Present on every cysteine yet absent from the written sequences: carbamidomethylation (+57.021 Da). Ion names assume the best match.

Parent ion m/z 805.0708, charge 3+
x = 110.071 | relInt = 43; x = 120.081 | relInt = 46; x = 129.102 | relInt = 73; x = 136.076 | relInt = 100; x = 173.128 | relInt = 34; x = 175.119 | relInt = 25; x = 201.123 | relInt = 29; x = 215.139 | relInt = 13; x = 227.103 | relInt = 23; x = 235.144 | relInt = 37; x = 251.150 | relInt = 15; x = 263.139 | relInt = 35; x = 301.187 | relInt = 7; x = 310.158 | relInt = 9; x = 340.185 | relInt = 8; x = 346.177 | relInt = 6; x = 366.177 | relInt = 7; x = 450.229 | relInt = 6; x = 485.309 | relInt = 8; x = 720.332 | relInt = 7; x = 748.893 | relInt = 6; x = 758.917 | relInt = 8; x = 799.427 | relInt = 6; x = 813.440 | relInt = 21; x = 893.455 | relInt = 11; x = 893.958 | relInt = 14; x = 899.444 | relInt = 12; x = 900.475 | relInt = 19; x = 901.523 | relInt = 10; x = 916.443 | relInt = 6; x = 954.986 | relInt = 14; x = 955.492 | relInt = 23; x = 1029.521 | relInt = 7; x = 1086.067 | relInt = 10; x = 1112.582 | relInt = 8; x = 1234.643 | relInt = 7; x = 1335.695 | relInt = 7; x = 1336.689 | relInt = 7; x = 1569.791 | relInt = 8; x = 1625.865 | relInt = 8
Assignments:
y5	485.309
y12	1234.643
y13 +T	1335.695
y15 +SF	1569.791
y18^2+ +PEI	954.986
b2 +YV	263.139
y1-H2O	129.102
y2-NH3	201.123
y9-NH3	901.523
a2	235.144
internal EP	227.103
internal LEP	340.185
immonium F	120.081
immonium Y	136.076
y18^2+ M+1	955.492
y13 M+1	1336.689
Best candidate: YVLEPEISFTSDNSFAKGPIAK (high)
Modifications: none
Molecular formula: C111H169N25O35
Calculated monoisotopic mass: 2412.2213 Da
Precursor error: -12.7 ppm
Protein: UDP-glucose:glycoprotein glucosyltransferase 1 (UGGT1, Q9NYU2)
Residues: 1039-1060
Observed mass: 2412.191 Da

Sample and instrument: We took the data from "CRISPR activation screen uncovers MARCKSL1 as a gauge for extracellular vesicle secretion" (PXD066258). The sample is from Homo sapiens. TurboID streptavidin pull-down gel bands; reduction, alkylation, in-gel trypsin digestion. The proteins underwent trypsin digestion. How were the ions fragmented? By HCD.